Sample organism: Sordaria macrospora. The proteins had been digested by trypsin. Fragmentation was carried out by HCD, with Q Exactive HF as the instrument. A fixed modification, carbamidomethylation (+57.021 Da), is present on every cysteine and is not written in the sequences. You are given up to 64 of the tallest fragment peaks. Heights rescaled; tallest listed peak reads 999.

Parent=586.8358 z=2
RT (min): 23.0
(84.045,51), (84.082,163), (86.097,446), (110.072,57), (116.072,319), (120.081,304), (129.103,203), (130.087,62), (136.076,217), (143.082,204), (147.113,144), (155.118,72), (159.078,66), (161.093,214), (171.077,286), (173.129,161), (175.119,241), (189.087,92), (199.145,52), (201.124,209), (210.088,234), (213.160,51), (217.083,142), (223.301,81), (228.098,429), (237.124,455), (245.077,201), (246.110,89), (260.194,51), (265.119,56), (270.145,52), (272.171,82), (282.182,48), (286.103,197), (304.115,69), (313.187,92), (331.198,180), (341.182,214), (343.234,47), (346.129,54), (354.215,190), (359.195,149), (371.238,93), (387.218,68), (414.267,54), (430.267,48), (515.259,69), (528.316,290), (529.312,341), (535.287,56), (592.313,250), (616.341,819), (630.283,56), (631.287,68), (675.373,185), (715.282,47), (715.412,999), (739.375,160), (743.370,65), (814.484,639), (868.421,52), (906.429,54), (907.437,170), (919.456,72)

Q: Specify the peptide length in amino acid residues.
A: It contains 12 residues.

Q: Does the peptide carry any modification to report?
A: Nope.

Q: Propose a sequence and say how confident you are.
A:
1) ASSIVVSGTPVR (99%)

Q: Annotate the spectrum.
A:
y1	175.12
y3	371.24
y5	529.31
y6	616.34
y7	715.41
y8	814.48
b2	159.08
b3	246.11
b4	359.20
y3-NH3	354.22
b3-H2O	228.10
b4-H2O	341.18
a4	331.20
internal-SI-CO	173.13
internal-VV	199.15
internal-SI	201.12
internal-IV	213.16
Imm-L/I	86.10

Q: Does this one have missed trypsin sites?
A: Zero missed sites.